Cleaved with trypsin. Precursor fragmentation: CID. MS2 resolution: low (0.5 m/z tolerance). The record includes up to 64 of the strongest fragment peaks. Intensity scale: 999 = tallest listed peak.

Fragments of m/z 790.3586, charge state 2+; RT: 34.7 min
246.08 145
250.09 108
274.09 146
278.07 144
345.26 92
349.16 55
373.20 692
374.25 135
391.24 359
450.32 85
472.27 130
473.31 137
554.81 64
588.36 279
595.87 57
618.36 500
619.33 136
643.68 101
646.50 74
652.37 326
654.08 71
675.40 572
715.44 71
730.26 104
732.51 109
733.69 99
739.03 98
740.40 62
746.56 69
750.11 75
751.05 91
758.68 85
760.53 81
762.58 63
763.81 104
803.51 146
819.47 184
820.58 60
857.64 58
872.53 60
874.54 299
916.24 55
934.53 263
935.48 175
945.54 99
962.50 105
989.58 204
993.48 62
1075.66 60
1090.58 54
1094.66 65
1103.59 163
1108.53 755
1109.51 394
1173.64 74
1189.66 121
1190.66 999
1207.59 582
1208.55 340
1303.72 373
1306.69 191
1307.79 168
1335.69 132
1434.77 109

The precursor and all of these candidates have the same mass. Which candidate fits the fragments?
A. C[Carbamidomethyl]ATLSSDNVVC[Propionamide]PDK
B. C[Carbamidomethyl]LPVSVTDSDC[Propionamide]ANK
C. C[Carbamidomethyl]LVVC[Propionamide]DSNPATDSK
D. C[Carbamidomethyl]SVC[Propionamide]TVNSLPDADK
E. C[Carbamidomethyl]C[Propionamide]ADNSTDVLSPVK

Option C: C[Carbamidomethyl]LVVC[Propionamide]DSNPATDSK. Looking at matched b and y ions, we get 0 for A, 4 for B, 16 for C, 1 for D and 3 for E.

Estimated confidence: 0.90
Annotation: {"a2": 246.08, "b2": 274.09, "a3": 345.26, "y3": 349.16, "b3": 373.20, "b3 iso1": 374.25, "y4": 450.32, "b4": 472.27, "y10^2": 554.81, "y6": 618.36, "y6 iso1": 619.33, "b5": 646.50, "y12^2": 654.08, "y7-17": 715.44, "y7": 732.51, "y8": 819.47, "y8 iso1": 820.58, "y9": 934.53, "y9 iso1": 935.48, "b8-17": 945.54, "b8": 962.50, "y10-18": 1090.58, "y10": 1108.53, "y10 iso1": 1109.51, "y11-18": 1189.66, "y11": 1207.59, "y11 iso1": 1208.55, "y12": 1306.69, "y12 iso1": 1307.79}